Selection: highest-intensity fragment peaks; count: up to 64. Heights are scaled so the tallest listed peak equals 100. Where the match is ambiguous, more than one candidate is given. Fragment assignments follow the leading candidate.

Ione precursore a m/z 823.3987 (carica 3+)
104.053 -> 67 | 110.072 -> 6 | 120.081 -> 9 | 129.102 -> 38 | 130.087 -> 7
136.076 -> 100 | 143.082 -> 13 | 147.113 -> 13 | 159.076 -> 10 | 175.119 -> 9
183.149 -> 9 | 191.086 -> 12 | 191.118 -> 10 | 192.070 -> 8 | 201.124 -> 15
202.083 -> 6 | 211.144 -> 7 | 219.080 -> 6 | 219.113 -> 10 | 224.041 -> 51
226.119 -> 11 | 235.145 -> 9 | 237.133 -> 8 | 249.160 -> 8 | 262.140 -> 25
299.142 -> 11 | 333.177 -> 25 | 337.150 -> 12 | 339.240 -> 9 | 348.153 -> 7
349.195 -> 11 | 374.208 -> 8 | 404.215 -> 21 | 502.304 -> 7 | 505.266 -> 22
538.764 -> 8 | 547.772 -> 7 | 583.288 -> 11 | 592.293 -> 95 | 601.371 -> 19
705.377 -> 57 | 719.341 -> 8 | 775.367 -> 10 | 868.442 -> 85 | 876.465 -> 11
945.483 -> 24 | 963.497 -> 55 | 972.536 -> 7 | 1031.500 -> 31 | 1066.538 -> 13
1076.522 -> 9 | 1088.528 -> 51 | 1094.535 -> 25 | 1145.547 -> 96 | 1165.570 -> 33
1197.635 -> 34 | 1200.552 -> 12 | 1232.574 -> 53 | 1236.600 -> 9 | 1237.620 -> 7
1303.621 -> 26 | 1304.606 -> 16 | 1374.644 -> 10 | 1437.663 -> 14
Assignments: {"136.076": "imm(Y)", "1145.547": "y11", "592.293": "y6", "868.442": "y8", "104.053": "imm(M)", "705.377": "y7", "963.497": "b9", "1232.574": "y12", "1088.528": "y10", "129.102": "y1-H2O", "1165.570": "b11", "1031.500": "y9", "1303.621": "y13", "262.140": "y2", "1094.535": "b10", "333.177": "y3", "945.483": "b9-H2O", "505.266": "y5", "404.215": "y4", "601.371": "b5", "201.124": "int(IS)", "1437.663": "b15", "1066.538": "a10", "147.113": "y1", "143.082": "int(AA)", "191.086": "int(SM-CO)", "583.288": "b11++", "876.465": "b8", "159.076": "int(AS)", "1374.644": "y14", "1236.600": "b12", "339.240": "b3", "183.149": "int(PI-CO)", "1076.522": "b10-H2O", "538.764": "b10-H2O++", "374.208": "int(PIY)", "719.341": "b15++", "130.087": "y1-NH3", "211.144": "int(PI)", "502.304": "b4", "547.772": "b10++", "219.080": "int(SM)", "202.083": "int(SGG)"}
Proposed peptide: KPIYVSMGSMAASGGYYISTAADK
Chance of being right: 0.99
Lower-ranked matches: n/a
Formula: C109H170N26O35S2 | Theoretical neutral mass: 2467.1763 Da | Precursor error: -0.8 ppm | Intensity explained: 82% | Bond coverage: 19 of 23 | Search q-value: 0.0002 | Precursor neutral mass: 2467.174 Da | Stretches of unproven order: K1-I3, S6-G8

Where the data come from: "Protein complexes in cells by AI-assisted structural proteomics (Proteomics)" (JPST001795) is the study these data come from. Species of origin: Bacillus subtilis subsp. subtilis str. 168. Protease used: trypsin. What were the spectra measured on? Q Exactive.